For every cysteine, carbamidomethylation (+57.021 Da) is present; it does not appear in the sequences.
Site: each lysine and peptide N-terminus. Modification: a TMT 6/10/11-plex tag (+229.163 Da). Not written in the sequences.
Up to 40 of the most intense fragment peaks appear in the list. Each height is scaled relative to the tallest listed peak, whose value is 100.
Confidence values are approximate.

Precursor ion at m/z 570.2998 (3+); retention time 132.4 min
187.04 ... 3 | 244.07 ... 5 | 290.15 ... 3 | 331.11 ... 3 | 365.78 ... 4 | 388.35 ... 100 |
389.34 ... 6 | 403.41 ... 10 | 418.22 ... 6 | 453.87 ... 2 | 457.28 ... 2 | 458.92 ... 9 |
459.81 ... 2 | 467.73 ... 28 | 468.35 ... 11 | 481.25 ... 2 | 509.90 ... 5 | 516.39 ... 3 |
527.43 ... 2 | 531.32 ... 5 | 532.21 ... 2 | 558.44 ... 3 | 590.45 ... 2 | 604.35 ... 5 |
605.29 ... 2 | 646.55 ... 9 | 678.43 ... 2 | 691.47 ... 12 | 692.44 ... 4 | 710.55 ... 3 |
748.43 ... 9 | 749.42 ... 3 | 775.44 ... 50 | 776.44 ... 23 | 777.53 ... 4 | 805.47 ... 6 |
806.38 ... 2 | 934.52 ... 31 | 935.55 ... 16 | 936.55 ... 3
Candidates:
  INFSGGEPFLQDR (99%)
Molecular formula: C74[13C]4H118N19[15N]O23; Theoretical neutral mass: 1707.8783 Da; Precursor mass error: -0.4 ppm; Matched intensity: 88%; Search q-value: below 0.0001; Measured neutral mass: 1707.878 Da; Stretches of unproven order: I1-N2, D12-R13
Labelled peaks: 290.15: y2 | 418.22: y3 | 531.32: y4 | 678.43: y5 | 775.44: y6 | 388.35: y6(2+) | 481.25: y8(2+) | 509.90: y9(2+) | 457.28: b2 | 604.35: b3 | 691.47: b4 | 748.43: b5 | 805.47: b6 | 403.41: b6(2+) | 934.52: b7 | 467.73: b7(2+) | 516.39: b8(2+) | 646.55: b10(2+) | 710.55: b11(2+) | 458.92: b7-18(2+) | 532.21: y4 isotope | 605.29: b3 isotope | 692.44: b4 isotope | 749.42: b5 isotope | 776.44: y6 isotope | 806.38: b6 isotope | 935.55: b7 isotope

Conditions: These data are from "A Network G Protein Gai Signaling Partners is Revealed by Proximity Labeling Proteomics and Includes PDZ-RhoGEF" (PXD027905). The sample analysed here came from Homo sapiens. The peptides come from proteins digested with trypsin. Instrument: Orbitrap Fusion, CID. The fragment scans are low resolution (about ±0.5 m/z).